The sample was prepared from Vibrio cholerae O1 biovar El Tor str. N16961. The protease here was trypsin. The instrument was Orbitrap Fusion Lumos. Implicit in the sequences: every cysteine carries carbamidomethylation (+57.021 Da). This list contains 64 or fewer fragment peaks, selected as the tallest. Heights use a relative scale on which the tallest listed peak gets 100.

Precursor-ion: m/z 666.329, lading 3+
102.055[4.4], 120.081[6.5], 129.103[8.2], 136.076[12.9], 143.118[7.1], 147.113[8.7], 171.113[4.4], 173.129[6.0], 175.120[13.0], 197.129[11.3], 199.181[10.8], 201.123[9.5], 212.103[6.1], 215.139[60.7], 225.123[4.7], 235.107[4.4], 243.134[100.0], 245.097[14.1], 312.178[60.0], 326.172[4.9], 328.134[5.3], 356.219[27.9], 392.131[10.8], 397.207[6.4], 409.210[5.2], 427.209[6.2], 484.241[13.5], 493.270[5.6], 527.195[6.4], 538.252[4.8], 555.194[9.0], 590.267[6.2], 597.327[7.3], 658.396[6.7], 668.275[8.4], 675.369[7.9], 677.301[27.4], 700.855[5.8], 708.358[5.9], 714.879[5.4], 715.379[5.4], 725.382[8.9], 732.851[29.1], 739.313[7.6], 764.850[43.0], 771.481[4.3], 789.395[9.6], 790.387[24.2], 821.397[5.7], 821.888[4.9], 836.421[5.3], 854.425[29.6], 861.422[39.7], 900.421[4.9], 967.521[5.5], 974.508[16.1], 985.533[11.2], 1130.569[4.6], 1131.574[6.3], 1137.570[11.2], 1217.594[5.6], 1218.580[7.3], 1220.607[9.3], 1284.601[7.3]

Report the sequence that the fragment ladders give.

Neutral precursor mass: 1995.965 Da, from m/z 666.329 at charge 3+.

Series: y; read from: C-terminus; start: water plus a proton (19.018):
y1 175.120: +156.102 = R
y2 312.178: +137.058 = H
y3 427.209: +115.031 = D
y4 590.267: +163.058 = Y
y5 677.301: +87.034 = S
y6 790.387: +113.086 = L/I
y7 861.422: +71.035 = A
y8 974.508: +113.086 = L/I
y9 1137.570: +163.062 = Y
y10 1284.601: +147.031 = M(+15.99)
MH+ minus the last y ion: 712.37 = a gap that this step does not resolve

The b ions, taken from the N-terminus, build up from a proton (1.007):
b2 243.134: +242.127 = perhaps E + L/I, or K + N (order unknown)
b3 356.219: +113.085 = L/I

b 356.219 plus y 1284.601 differs from the neutral mass plus two protons by 357.16 = a gap that this step does not resolve

That gives (242.127 Da)L(357.16 Da)M[Oxidation]YLALSYDHR; these steps do not settle the rest. I and L are not distinguished.

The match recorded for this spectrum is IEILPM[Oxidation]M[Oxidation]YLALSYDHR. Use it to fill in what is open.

Gap 242.127 -> IE (242.127)
Gap 357.16 -> LPM[Oxidation] (357.172)
Calculated mass 1995.980 Da; observed 1995.965 Da.

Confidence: high
Matched peaks: 102.055 -> imm E; 136.076 -> imm Y; 173.129 -> internal-LS-CO; 175.120 -> y1; 201.123 -> internal-LS; 215.139 -> a2; 225.123 -> b2-H2O; 243.134 -> b2; 245.097 -> internal-PM[Oxidation]; 312.178 -> y2; 356.219 -> b3; 392.131 -> internal-PM[Oxidation]M[Oxidation]; 427.209 -> y3; 555.194 -> internal-PM[Oxidation]M[Oxidation]Y; 590.267 -> y4; 668.275 -> internal-PM[Oxidation]M[Oxidation]YL; 677.301 -> y5; 732.851 -> y12-CH4SO^2+; 739.313 -> internal-PM[Oxidation]M[Oxidation]YLA; 764.850 -> y12^2+; 789.395 -> y13-CH4SO^2+; 790.387 -> y6; 821.397 -> y13^2+; 861.422 -> y7; 974.508 -> y8; 1137.570 -> y9; 1220.607 -> y10-CH4SO; 1284.601 -> y10